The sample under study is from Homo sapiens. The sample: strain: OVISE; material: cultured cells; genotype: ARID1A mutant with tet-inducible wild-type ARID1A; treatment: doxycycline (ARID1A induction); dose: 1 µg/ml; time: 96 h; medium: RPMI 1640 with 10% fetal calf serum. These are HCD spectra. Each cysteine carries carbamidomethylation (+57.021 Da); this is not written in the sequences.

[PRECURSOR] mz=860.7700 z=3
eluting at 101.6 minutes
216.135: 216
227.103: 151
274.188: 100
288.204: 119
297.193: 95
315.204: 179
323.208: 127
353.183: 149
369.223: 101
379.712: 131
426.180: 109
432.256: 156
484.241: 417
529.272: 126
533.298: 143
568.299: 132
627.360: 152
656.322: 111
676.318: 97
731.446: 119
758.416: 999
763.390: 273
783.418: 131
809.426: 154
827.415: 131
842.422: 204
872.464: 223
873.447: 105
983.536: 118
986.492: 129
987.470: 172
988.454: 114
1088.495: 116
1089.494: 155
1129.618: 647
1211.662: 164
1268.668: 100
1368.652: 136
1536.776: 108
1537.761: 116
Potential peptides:
1) SKVPEIEVTVEGPNNNNPQTSAVR at M+1 [leaning]
Observed mass: 2579.288 Da (M+1 peak)
Ion assignments: 216.135 = b2+, 227.103 = int(PE), 274.188 = y2+, 297.193 = b3-H2O+, 315.204 = b3+, 379.712 = y7++, 432.256 = y4+, 533.298 = y5+, 568.299 = int(PEIEV), 656.322 = y12++, 676.318 = y13-NH3++, 758.416 = y7+, 783.418 = b7+, 872.464 = y8+, 983.536 = b9+, 986.492 = y9+, 1211.662 = b11+, 1268.668 = b12+, 1368.652 = y13+